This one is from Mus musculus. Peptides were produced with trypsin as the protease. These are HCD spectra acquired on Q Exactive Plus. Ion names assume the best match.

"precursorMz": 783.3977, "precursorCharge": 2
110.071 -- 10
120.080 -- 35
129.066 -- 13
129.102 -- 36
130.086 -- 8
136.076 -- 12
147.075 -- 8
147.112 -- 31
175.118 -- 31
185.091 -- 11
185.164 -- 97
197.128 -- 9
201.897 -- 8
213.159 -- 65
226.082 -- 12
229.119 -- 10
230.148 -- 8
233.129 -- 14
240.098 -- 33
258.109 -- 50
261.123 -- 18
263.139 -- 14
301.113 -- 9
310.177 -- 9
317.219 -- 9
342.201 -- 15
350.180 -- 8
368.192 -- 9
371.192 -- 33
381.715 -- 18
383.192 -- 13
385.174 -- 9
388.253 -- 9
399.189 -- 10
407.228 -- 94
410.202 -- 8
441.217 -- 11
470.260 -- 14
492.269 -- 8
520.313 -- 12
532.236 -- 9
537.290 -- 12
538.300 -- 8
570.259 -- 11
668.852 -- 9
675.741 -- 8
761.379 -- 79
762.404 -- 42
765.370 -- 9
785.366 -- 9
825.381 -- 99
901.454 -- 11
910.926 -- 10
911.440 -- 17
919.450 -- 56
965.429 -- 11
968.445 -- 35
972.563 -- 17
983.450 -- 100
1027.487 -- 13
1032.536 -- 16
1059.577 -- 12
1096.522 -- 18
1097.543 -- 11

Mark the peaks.
y1 +K (147.11); y3 +FM[Oxidation] (441.22); y4 +E (570.26); y7 +PSA (825.38); y9 +GT (983.45); y10 +L (1096.52); b2 +VI (213.16); b3 +E (342.20); b4 +Q (470.26); y1-H2O (129.10); y1-NH3 (130.09); y2-CH4SO (230.15); y7-CH4SO (761.38); y9-CH4SO (919.45); y9-H2O (965.43); y10-CH4SO (1032.54); a2 (185.16); internal-IEQ (371.19); internal-PSAE (385.17); internal-PSAEF (532.24); immonium F (120.08)

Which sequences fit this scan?
* VIEQLGTPSAEFM[Oxidation]K [99%]

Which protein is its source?
Mitogen-activated protein kinase 9 (Mapk9, Q9WTU6), residues 237 to 250.

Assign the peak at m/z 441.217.
m/z 441.217 corresponds to y3, i.e. the last 3 residues (FMK), charge 1+.

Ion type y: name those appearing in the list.
y1, y3, y4, y7, y9 and y10.